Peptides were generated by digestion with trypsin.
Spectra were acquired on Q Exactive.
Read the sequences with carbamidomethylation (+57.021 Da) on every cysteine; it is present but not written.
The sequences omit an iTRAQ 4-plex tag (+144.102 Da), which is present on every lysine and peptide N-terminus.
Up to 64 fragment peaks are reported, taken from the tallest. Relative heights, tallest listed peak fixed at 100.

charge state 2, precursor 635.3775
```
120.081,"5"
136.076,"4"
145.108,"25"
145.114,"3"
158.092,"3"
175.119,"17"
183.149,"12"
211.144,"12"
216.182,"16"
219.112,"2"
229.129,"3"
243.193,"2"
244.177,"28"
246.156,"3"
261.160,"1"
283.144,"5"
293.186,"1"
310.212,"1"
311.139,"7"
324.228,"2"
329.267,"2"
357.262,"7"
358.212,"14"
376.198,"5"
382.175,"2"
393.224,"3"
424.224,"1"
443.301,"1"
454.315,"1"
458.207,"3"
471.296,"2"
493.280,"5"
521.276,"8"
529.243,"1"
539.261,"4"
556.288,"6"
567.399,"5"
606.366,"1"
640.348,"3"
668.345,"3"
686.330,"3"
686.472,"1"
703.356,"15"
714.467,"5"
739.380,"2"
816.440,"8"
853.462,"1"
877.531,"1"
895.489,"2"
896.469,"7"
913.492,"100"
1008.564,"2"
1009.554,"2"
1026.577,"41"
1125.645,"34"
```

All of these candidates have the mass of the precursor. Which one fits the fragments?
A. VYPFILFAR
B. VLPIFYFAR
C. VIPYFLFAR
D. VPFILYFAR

Candidate B: VLPIFYFAR. b and y ions with a match: 6 for A, 14 for B, 10 for C and 8 for D.

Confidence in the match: 99%
Peaks accounted for: 913.492 is y7; 1026.577 is y8; 244.177 is b1; 145.108 is intact tag; 175.119 is y1; 216.182 is a1; 703.356 is y5; 358.212 is int(PIF); 183.149 is int(LP-CO); 211.144 is int(LP); 521.276 is int(PIFY); 816.440 is y6; 357.262 is b2; 896.469 is y7-NH3; 311.139 is int(FY); 556.288 is y4; 120.081 is imm(F); 376.198 is y3-NH3; 714.467 is b5; 567.399 is b4; 283.144 is int(FY-CO); 136.076 is imm(Y); 539.261 is y4-NH3; 229.129 is y2-NH3; 393.224 is y3; 668.345 is int(PIFYF); 158.092 is y1-NH3; 458.207 is int(FYF); 686.330 is y5-NH3; 246.156 is y2; 1009.554 is y8-NH3; 329.267 is a2; 471.296 is int(LPIF); 739.380 is int(PIFYFA); 324.228 is int(LPI); 219.112 is int(FA); 382.175 is int(YFA); 686.472 is a5; 877.531 is b6; 529.243 is int(FYFA); 424.224 is int(IFY); 261.160 is int(IF); 454.315 is b3